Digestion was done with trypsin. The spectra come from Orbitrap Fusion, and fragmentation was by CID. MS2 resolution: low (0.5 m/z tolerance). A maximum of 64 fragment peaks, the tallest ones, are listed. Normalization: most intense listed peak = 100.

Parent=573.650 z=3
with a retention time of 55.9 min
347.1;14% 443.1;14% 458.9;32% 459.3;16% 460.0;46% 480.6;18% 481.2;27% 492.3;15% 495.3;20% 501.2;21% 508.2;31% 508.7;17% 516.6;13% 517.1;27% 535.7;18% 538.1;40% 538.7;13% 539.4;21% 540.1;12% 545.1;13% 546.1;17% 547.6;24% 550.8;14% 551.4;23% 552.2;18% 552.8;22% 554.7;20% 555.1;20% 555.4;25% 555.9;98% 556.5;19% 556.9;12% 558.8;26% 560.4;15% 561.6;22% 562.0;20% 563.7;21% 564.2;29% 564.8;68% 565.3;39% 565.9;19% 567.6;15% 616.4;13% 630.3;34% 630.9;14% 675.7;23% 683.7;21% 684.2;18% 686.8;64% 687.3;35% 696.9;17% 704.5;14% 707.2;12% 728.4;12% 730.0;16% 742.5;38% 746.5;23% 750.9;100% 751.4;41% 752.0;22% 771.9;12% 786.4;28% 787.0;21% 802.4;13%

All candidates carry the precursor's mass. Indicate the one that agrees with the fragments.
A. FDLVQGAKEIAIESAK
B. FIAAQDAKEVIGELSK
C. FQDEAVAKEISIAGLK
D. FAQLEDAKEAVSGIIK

Option D: FAQLEDAKEAVSGIIK. Looking at matched b and y ions, we get 8 for A, 5 for B, 6 for C and 16 for D.

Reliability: very high, 99%
Ions assigned: 347.1: b3, 460.0: b4, 508.2: y10++, 516.6: b9++, 517.1: y5, 616.4: y6, 630.3: y12++, 686.8: y13++, 687.3: y7, 750.9: y14++, 786.4: y15++